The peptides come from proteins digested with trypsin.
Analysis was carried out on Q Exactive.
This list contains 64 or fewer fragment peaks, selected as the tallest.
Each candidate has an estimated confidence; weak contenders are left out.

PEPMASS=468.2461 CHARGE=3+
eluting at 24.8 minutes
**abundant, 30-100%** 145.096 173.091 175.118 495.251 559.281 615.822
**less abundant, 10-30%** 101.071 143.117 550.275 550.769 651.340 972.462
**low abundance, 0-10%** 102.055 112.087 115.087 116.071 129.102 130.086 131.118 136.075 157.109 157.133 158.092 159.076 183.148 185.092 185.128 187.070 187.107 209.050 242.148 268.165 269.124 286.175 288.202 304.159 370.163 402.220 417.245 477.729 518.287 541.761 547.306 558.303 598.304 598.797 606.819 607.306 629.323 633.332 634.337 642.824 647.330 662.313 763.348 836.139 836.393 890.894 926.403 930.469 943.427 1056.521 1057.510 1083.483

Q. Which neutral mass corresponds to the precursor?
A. It comes to 1401.716 Da, via (m/z − 1.00728) × 3.

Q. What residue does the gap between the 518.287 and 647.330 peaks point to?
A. Difference 129.043, in line with glutamate (E) (residue mass 129.043).

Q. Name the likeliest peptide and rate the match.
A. TALQGERETLER
Reliability: 99%

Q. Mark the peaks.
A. 615.822 = y10++, 145.096 = a2, 173.091 = b2, 175.118 = y1, 559.281 = y9++, 495.251 = y8++, 550.769 = y9-NH3++, 651.340 = y11++, 101.071 = Imm-Q, 972.462 = y8-NH3, 550.275 = y9-H2O++, 157.133 = int AL-CO, 402.220 = y6++, 242.148 = int LQ, 112.087 = Imm-R-NH3, 158.092 = y1-NH3, 518.287 = y4, 286.175 = b3, 647.330 = y5, 417.245 = y3, 304.159 = y2, 606.819 = y10-H2O++, 102.055 = Imm-E, 268.165 = b3-H2O, 159.076 = int GE-CO, 607.306 = y10-NH3++, 629.323 = y5-H2O, 185.128 = int AL, 642.824 = y11-NH3++, 157.109 = y1-H2O, 187.070 = int GE

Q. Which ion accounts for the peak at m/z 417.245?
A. The signal at m/z 417.245 is annotated y3: the last 3 residues (LER), charge 1+.

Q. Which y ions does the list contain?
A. y1, y2, y3, y4, y5, y6, y8, y9, y10 and y11.